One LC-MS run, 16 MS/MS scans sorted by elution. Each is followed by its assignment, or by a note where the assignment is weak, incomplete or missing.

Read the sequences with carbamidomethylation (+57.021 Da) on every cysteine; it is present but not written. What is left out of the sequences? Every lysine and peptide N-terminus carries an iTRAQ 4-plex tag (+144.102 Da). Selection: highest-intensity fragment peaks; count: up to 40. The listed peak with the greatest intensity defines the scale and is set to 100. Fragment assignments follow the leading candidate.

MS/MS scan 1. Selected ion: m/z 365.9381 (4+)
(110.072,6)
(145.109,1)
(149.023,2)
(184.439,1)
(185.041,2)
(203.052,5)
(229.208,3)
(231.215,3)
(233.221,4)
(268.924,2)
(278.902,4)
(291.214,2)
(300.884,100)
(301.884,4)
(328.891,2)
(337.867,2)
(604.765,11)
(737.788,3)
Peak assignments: 291.214: y1 +K, 110.072: immonium H, 145.109: intact tag
Leading candidate: MYHSGGQHQK, 50%; else another sequence or form, 50%
Precursor neutral mass: 1459.723 Da

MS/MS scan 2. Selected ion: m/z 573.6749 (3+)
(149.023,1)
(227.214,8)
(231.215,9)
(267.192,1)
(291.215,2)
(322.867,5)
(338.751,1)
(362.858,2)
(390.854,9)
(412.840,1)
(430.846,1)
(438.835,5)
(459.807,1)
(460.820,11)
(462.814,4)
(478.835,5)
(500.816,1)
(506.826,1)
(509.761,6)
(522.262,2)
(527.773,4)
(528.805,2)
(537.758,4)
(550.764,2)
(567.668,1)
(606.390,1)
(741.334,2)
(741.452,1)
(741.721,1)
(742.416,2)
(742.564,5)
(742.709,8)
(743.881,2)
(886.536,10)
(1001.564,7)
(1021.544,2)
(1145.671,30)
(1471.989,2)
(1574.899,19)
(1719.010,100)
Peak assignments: -
Leading candidate: unassigned
Precursor neutral mass: 1718.003 Da

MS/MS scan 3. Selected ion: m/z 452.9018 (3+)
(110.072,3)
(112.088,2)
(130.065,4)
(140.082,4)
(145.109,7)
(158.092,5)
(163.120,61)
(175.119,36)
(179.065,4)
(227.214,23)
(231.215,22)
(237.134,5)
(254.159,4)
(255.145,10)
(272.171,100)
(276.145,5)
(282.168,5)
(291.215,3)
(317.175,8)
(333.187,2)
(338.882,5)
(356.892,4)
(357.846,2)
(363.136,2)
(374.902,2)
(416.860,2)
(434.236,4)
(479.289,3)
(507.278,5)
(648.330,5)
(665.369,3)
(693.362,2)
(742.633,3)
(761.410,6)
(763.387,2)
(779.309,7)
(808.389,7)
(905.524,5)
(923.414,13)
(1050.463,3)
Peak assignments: -
Leading candidate: no reliable match
Precursor neutral mass: 1355.684 Da

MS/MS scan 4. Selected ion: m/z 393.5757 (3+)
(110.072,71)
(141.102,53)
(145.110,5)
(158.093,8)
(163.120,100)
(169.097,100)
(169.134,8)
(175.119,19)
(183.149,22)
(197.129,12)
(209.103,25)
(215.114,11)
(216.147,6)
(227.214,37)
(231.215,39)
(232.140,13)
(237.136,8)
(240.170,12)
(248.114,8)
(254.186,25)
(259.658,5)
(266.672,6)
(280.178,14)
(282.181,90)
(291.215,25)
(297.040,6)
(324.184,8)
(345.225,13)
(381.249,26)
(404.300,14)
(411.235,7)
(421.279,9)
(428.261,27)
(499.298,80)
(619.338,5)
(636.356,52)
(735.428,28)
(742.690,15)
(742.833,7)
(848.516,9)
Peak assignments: 175.119: y1 +R, 232.140: y2 +G, 345.225: y3 +I, 158.093: y1-NH3, 215.114: y2-NH3, 145.110: intact tag
Leading candidate: MEKRIGR isolated at M+1, 45%; else another sequence or form, 55%
Precursor neutral mass: 1177.705 Da (M+1 peak)

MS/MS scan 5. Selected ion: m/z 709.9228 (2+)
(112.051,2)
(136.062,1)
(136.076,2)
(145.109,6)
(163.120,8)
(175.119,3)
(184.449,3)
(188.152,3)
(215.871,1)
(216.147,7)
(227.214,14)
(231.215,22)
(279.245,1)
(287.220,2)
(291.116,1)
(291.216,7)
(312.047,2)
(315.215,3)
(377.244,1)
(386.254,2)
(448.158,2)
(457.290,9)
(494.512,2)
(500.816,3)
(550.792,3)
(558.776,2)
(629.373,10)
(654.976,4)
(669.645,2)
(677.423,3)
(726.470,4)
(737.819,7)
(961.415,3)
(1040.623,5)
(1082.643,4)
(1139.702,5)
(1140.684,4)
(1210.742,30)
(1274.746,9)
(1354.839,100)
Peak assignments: 291.216: y1 +K, 216.147: b1 +A, 315.215: b2 +V, 386.254: b3 +A, 457.290: b4 +A, 726.470: b6 +LR, 629.373: y5-CH4SO, 1139.702: y10-CH4SO, 188.152: a1, 287.220: a2, 145.109: intact tag
Leading candidate: AVAALRPGM(ox)TK, 80%; else another sequence or form, 20%
Precursor neutral mass: 1417.831 Da

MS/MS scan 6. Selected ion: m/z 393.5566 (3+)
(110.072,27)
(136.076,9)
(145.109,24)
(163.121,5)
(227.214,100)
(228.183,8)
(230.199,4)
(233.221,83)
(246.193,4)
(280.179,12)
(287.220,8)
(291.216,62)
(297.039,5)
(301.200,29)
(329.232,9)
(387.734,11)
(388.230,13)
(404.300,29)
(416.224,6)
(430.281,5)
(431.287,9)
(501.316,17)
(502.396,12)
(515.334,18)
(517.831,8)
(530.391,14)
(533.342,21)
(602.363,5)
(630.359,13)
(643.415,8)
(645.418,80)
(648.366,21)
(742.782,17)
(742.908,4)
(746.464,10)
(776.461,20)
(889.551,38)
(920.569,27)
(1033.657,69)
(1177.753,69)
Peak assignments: -
Leading candidate: unidentified
Precursor neutral mass: 1177.648 Da

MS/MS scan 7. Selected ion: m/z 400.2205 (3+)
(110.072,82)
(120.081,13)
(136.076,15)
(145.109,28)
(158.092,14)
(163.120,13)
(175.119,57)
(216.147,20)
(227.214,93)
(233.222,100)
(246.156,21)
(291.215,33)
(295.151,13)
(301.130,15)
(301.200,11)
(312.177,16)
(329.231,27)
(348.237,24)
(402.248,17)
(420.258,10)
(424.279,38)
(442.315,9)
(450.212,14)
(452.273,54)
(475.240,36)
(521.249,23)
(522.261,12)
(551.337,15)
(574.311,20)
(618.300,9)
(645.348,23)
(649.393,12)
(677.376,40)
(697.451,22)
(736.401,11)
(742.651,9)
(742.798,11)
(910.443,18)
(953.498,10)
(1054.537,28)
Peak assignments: 175.119: y1 +R, 246.156: y2 +A, 522.261: y4 +FE, 953.498: b5, 158.092: y1-NH3, 649.393: a3, 120.081: immonium F, 145.109: intact tag
Leading candidate: MKEFEAR, 55%; else another sequence or form, 45%
Precursor neutral mass: 1197.640 Da
Further peaks fit a co-eluting peptide: HGIVAVYHR, 3+, precursor 399.23. Ions: 312.177: y2, 452.273: b3, 475.240: y3, 574.311: y4, 645.348: y5

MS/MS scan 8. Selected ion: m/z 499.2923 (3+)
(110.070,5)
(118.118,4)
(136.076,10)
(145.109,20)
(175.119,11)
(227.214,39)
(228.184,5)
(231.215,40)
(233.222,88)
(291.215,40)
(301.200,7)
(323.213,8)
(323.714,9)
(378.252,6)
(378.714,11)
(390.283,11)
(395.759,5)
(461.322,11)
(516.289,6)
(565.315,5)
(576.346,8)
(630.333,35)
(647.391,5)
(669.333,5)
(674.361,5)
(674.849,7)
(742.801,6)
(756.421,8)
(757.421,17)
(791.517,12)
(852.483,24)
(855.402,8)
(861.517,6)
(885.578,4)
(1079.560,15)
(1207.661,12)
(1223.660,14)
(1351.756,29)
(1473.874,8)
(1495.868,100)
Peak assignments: 175.119: y1 +R, 1079.560: y8, 1495.868: p, 136.076: immonium Y, 145.109: intact tag
Leading candidate: KM(ox)VPEYRIR, 35%; else another sequence or form, 65%
Precursor neutral mass: 1494.855 Da

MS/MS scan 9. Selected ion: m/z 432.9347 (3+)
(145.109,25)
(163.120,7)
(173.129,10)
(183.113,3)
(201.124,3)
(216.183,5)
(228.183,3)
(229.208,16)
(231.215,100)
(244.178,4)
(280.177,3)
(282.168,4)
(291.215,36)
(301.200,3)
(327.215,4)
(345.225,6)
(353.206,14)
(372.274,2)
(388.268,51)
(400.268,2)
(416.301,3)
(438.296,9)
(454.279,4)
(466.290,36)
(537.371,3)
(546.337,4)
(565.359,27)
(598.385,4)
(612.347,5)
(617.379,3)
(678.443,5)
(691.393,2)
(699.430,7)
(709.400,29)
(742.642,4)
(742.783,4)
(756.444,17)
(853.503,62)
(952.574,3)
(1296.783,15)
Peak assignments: -
Leading candidate: unidentified
Precursor neutral mass: 1295.782 Da

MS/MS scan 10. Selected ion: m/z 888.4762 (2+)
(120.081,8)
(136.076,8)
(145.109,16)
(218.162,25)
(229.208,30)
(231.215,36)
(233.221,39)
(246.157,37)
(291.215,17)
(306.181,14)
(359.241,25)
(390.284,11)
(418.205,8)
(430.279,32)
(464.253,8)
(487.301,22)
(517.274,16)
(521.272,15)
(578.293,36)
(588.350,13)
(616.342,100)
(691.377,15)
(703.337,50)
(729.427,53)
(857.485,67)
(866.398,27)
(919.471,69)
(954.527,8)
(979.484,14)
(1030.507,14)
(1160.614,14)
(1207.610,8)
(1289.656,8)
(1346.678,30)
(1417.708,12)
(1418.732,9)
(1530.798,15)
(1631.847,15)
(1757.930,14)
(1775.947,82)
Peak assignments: -
Leading candidate: none found
Precursor neutral mass: 1774.938 Da

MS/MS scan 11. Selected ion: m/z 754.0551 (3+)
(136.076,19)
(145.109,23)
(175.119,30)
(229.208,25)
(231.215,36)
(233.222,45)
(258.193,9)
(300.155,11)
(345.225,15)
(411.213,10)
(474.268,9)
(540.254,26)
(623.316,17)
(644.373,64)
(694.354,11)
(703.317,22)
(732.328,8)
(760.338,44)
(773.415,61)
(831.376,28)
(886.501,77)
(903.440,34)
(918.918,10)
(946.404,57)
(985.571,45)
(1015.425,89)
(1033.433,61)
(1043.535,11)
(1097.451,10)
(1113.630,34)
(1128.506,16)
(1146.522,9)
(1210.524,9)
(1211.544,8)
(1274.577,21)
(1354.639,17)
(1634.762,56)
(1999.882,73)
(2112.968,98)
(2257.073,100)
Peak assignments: -
Leading candidate: no reliable match
Precursor neutral mass: 2259.143 Da
Several fragments fit a peptide of similar m/z: HEEYGADSIQVLEGLEAVR, 3+, precursor 753.72. Ions: 175.119: y1, 345.225: y3, 411.213: b2, 474.268: y4, 540.254: b3, 644.373: y6, 703.317: b4, 760.338: b5, 773.415: y7, 831.376: b6, 886.501: y8, 946.404: b7, 985.571: y9, 1033.433: b8, 1113.630: y10, 1146.522: b9, 1274.577: b10

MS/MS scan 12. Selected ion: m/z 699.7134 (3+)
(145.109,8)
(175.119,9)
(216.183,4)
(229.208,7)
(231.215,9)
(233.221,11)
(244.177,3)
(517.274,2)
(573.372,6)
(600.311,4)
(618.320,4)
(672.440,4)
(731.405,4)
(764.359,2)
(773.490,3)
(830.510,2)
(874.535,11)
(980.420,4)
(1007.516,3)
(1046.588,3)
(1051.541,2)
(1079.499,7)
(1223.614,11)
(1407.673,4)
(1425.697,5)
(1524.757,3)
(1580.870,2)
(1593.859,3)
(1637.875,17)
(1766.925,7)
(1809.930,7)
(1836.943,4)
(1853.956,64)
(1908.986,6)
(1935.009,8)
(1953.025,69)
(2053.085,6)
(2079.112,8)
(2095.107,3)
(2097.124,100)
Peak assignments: -
Leading candidate: unidentified
Precursor neutral mass: 2096.118 Da

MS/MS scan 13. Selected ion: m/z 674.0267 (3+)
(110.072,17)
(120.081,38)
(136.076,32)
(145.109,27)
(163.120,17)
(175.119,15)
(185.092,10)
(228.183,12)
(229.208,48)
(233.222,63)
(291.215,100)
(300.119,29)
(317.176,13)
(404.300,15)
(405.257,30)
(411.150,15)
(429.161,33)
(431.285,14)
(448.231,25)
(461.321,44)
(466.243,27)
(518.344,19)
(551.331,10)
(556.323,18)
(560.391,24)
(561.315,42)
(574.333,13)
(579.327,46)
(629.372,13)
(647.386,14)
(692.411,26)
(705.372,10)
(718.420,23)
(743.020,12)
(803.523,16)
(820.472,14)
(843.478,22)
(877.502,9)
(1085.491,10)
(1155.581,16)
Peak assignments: -
Leading candidate: unidentified
Precursor neutral mass: 2019.058 Da

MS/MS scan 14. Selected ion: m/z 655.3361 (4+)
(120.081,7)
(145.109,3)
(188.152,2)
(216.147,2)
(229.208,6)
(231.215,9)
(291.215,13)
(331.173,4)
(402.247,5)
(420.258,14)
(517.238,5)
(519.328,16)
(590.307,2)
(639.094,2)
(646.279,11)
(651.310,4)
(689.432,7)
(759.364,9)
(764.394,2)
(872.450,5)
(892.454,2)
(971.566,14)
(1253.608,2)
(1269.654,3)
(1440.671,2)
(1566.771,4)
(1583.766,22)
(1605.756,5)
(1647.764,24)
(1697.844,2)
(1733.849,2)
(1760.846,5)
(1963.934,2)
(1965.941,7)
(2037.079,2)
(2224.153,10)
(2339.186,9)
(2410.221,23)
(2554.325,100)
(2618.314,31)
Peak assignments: -
Leading candidate: unidentified
Precursor neutral mass: 2617.315 Da

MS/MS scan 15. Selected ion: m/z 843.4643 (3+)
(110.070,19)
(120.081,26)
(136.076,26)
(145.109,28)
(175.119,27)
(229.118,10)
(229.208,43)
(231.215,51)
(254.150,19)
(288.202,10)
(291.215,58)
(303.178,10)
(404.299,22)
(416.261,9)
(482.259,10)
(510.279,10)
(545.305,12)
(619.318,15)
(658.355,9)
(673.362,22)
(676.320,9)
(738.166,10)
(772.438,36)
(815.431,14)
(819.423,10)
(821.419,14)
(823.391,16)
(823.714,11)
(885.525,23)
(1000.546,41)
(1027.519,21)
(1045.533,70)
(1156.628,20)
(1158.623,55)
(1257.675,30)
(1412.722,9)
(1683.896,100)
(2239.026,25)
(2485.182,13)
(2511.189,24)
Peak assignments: -
Leading candidate: unassigned
Precursor neutral mass: 2527.371 Da

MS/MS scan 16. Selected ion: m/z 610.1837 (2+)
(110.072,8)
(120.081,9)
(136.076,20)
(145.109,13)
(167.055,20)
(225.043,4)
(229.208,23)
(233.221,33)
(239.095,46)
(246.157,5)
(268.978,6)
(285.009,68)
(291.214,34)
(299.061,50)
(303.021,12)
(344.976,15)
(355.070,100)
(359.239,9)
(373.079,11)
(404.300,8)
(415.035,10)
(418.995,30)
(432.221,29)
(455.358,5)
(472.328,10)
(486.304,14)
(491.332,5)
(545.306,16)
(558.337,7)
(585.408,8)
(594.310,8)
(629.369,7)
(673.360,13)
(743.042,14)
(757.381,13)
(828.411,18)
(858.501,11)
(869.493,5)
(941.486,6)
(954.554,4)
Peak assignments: -
Leading candidate: none found
Precursor neutral mass: 1218.353 Da

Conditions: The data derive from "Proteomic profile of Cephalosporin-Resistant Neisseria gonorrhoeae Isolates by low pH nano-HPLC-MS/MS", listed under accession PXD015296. Source organism: Neisseria gonorrhoeae. Cells grown 20 h on GC agar, lysed in urea/SDS with sonication, reduced, alkylated, acetone-precipitated, trypsin-digested, iTRAQ 4plex labelled and pooled; high-pH RP fractionation into 12 fractions; nano-LC C18 on Q Exactive. Sample details: material: cells; medium: GC agar; time: 20 h growth; extract: whole-cell lysate, tryptic peptides; itraq channels: reference strain ATCC 49226 (114) and three cephalosporin-resistant clinical isolates (115, 116, 117). Proteolysis was carried out with trypsin. The mass spectrometer was Q Exactive.